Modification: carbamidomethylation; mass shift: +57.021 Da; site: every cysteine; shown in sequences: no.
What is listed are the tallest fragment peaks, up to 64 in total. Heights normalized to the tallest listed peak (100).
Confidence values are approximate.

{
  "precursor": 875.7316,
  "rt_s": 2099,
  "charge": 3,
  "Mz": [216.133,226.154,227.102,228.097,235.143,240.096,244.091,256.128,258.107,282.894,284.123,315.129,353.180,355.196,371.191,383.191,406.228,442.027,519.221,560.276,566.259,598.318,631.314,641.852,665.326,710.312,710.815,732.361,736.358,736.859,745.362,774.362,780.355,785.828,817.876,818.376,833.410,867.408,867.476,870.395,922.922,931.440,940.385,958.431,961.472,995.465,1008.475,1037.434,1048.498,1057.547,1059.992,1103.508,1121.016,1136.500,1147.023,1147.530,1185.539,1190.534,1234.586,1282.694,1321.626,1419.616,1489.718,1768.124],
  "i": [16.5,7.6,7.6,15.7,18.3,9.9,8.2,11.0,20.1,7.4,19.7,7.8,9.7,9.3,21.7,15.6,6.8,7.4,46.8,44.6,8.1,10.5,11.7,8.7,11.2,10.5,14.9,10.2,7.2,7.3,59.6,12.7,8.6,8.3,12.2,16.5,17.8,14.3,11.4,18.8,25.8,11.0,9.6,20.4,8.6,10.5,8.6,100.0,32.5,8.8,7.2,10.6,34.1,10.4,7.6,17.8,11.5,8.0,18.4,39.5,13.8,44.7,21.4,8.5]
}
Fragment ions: 228.10: b3-H2O+ | 284.12: internal PGE | 315.13: b4-H2O+ | 383.19: internal PGEV | 406.23: y4+ | 519.22: y9++ | 566.26: y5+ | 665.33: y6+ | 710.31: y13++ | 710.82: y13++ isotope | 774.36: y14++ | 780.36: y7+ | 817.88: y15++ | 818.38: y15++ isotope | 867.41: y16++ | 922.92: y17-NH3++ | 931.44: y17++ | 940.39: y8+ | 995.47: y18++ | 1037.43: y9+ | 1059.99: y19++ | 1103.51: y20++ | 1136.50: y10+ | 1147.02: y21++ | 1147.53: y21++ isotope | 1190.53: y22++ | 1419.62: y13+
Likeliest peptide: ASSSSSEQQVSKPGEVPCDVCTGTK
Confidence in the match: confident
Other candidates: none found
Modifications: only the fixed ones
Elemental formula: C104H173N31O44S2
Mass error: +1.4 ppm
Explained intensity: 45%
Cleavages seen: 17 of 24
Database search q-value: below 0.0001
Residues the ladder does not order: A1-S3, P13-E15, T22-K25

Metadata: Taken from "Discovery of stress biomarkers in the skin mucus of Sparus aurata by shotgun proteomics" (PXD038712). Sample: Sparus aurata. Proteins were subjected to digestion with trypsin. Spectra were acquired on Q Exactive.